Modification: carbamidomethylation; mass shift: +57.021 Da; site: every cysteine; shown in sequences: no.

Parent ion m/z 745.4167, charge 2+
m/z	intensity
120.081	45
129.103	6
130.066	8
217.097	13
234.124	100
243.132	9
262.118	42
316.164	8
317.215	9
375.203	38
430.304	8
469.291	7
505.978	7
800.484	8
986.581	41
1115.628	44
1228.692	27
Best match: NFLESVELQIGLK
Confidence: 0.99
Molecular formula: C68H112N16O21; Calculated mass: 1488.8188 Da; Precursor mass error: +0.0 ppm; Intensity explained: 90%; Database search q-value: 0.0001; Taxon: Verticillium dahliae; Neutral mass: 1488.819 Da; Order not shown by the fragments: N1-F2, S5-V6, E7-Q9, G11-K13
Interpreted peaks:
mz,ion
120.081,imm. F
129.103,y1-H2O
234.124,a2
243.132,internal-LE
262.118,b2
317.215,y3
375.203,b3
430.304,y4
800.484,y7
986.581,y9
1115.628,y10
1228.692,y11

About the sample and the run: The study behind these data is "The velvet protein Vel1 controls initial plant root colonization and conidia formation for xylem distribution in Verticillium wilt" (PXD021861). Biological source: Verticillium dahliae JR2. Conditions of this sample: strain: JR2; material: mycelium; medium: potato dextrose medium; time: 72 h growth; extract: GFP-Trap affinity pull-down. The enzyme used for digestion was trypsin. MS/MS acquired on Q Exactive HF. These are deconvoluted peaks, so an ion of higher charge, the precursor included, can appear at its 1+ m/z.